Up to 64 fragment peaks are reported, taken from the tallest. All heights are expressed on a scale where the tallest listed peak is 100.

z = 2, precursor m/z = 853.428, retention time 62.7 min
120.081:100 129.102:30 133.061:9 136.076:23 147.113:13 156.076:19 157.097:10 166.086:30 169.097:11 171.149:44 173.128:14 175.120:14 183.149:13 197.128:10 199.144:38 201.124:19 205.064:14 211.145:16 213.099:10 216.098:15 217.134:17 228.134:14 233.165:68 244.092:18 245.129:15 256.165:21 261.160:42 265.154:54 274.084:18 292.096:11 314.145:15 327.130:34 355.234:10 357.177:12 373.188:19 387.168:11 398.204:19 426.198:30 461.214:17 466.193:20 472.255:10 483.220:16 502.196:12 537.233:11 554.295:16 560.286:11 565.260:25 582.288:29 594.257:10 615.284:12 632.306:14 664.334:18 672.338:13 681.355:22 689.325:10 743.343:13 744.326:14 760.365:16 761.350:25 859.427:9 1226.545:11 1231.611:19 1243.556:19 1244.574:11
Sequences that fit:
* GM[Oxidation]SLNLEPDNVGVVVF (0.90)
Modifications: oxidation on M2 | Formula: C75H120N18O25S | Theoretical neutral mass: 1704.8393 Da | Matched intensity: 40% | Cleavages seen: 7 of 15 | Cleavage: one end was not made by the enzyme
Ions assigned:
120.081 Imm-F
166.086 y(1)
205.064 b(2)
256.165 internal VGV
265.154 y(2)
274.084 b(3)-H2O
292.096 b(3)
327.130 internal PDN
355.234 internal VGVV
357.177 internal NLE
387.168 b(4)-H2O
426.198 internal PDNV
483.220 internal PDNVG
502.196 b(5)-NH3
582.288 internal PDNVGV
615.284 b(6)-NH3
632.306 b(6)
743.343 b(7)-H2O
744.326 b(7)-NH3
761.350 b(7)
1226.545 b(12)-NH3
1243.556 b(12)

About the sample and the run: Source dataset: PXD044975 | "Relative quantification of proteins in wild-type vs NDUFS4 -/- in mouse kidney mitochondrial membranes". Biological source: Mus musculus. The proteins were cleaved with trypsin. Run on Q Exactive HF, fragmented with HCD.